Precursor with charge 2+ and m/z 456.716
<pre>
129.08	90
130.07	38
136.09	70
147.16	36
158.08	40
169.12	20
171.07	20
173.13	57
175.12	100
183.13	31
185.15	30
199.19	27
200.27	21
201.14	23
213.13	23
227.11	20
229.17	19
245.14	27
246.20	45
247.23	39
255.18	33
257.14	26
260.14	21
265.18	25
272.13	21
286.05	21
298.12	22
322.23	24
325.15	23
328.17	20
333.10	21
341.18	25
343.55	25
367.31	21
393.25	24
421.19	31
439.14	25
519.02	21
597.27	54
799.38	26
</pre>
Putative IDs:
1. ISDFGM(ox)AR (confidence 0.60)
2. ISDFGMSR (confidence 0.35)
Annotation (first sequence):
- a2, 173.13
- y1, 175.12
- b2-H2O, 183.13
- b2, 201.14
- y2-NH3, 229.17
- y2, 246.20
- b3-H2O, 298.12
- y3, 393.25
- y5, 597.27
- y7, 799.38

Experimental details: The origin of the sample is Mus musculus. Recorded for this sample: material: spinal cord lysate; extract: SDS-PAGE gel slice, in-gel trypsin digest. MS used: Orbitrap Fusion Lumos. Low-resolution MS/MS; allow 0.5 m/z on fragment masses.